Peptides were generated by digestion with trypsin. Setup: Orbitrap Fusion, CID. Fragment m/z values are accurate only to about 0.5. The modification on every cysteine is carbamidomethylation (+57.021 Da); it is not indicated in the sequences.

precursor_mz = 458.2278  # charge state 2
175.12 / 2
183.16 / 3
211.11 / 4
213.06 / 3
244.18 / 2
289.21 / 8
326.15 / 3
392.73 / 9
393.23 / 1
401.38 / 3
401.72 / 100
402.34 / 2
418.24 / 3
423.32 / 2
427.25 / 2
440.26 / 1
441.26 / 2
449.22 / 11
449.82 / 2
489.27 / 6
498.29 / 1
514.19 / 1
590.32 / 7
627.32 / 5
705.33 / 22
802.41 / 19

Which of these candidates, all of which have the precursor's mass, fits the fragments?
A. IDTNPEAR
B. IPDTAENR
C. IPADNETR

Choice B (IPDTAENR).

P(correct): 99%
Marked peaks: 175.12 -> y1; 183.16 -> a2; 211.11 -> b2; 289.21 -> y2; 326.15 -> b3; 392.73 -> y7-H2O++; 401.72 -> y7++; 418.24 -> y3; 427.25 -> b4; 449.22 -> precursor-H2O++; 489.27 -> y4; 498.29 -> b5; 590.32 -> y5; 627.32 -> b6; 705.33 -> y6; 802.41 -> y7